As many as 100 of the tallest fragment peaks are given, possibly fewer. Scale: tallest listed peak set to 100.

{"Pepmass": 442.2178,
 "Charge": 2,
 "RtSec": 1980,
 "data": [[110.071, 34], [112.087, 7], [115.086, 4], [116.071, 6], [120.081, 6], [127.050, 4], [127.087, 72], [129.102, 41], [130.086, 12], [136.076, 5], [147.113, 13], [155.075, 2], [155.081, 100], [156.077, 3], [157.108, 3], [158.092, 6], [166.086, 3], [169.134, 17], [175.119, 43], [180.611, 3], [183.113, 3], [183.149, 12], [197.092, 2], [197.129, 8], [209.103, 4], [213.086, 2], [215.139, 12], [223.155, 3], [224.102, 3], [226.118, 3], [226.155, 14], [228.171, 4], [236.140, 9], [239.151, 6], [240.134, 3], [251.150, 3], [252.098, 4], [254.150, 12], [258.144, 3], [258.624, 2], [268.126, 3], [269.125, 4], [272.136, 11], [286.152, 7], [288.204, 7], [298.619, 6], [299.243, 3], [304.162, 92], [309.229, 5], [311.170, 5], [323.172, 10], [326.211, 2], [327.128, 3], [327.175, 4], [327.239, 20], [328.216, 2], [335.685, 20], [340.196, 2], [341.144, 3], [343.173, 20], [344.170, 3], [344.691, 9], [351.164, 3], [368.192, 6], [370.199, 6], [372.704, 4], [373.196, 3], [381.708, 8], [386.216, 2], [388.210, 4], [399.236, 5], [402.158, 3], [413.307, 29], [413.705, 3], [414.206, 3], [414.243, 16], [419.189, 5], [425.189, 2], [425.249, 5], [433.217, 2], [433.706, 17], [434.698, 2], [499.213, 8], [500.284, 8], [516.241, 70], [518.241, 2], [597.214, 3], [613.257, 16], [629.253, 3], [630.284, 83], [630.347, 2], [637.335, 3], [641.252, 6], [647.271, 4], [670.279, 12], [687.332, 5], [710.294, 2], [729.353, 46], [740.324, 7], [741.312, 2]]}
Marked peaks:
- 175.119: y1
- 304.162: y2
- 419.189: y3
- 516.241: y4
- 258.624: y4(2+)
- 630.284: y5
- 729.353: y6
- 413.705: y7(2+)
- 155.081: b2
- 254.150: b3
- 368.192: b4
- 157.108: y1-18
- 158.092: y1-17
- 286.152: y2-18
- 402.158: y3-17
- 499.213: y4-17
- 613.257: y5-17
- 236.140: b3-18
- 351.164: b4-17
- 127.087: a2
- 226.155: a3
- 340.196: a4
- 433.706: p-17(2+)
- 169.134: int(PV-28)
- 197.129: int(PV)
- 213.086: int(PD)
- 311.170: int(PVN)
- 327.128: int(NPD)
- 112.087: imm(R-17)
Rank 1: GPVNPDER
How sure: 0.99
Modified residues: none
Molecular formula: C36H58N12O14
Bonds covered: 7 of 7
Neutral mass: 882.421 Da
Termini: one end was not made by the enzyme
Residues the ladder does not order: none

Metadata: The protease here was trypsin. Acquisition: HCD on Orbitrap Exploris 480.